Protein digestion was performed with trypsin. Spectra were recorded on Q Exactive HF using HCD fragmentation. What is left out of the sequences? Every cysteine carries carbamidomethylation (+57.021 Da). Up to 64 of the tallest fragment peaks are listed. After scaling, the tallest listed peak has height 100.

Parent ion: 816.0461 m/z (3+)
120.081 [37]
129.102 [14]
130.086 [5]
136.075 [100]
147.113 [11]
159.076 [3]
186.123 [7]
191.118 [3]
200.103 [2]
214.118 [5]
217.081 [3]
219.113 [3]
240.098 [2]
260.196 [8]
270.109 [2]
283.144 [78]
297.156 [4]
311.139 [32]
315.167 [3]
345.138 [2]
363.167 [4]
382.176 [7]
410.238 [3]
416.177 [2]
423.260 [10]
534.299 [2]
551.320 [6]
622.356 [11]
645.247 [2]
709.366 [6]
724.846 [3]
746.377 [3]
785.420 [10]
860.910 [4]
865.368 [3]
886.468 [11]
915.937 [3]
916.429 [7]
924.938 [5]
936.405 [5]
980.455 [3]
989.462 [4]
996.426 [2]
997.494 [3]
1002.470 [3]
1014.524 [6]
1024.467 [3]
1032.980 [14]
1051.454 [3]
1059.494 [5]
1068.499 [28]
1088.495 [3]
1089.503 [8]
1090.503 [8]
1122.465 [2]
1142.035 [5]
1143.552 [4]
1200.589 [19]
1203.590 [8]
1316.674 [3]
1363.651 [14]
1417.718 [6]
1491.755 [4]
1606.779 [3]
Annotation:
147.11	y1 +K
260.20	y2 +L
423.26	y3 +Y
551.32	y4 +Q
622.36	y5 +A
785.42	y6 +Y
886.47	y7 +T
1014.52	y8 +Q
1200.59	y10 +GE
1363.65	y11 +Y
1491.76	y12 +K
746.38	y12^2+
1606.78	y13 +D
860.91	y14^2+ +N
924.94	y15^2+ +Q
989.46	y16^2+ +E
1032.98	y17^2+ +S
1068.50	y18^2+ +A
1142.04	y19^2+ +F
311.14	b2 +YF
382.18	b3 +A
129.10	y1-18
130.09	y1-17
997.49	y8-17
915.94	y15-18^2+
916.43	y15-17^2+
980.46	y16-18^2+
1024.47	y17-17^2+
1059.49	y18-18^2+
283.14	a2
159.08	int. AS
191.12	int. FA-28
200.10	int. AQ
217.08	int. SE
219.11	int. FA
345.14	int. SEQ
363.17	int. YAQ
416.18	int. ASEQ
120.08	imm F
136.08	imm Y
Candidate: YFASEQNDKYGEQTYAQYLK
Confidence: secure, 99%
Monoisotopic mass: 2445.1125 Da; Cleavages seen: 18 of 19; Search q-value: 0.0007; Observed mass: 2445.116 Da; Stretches of unproven order: G11-E12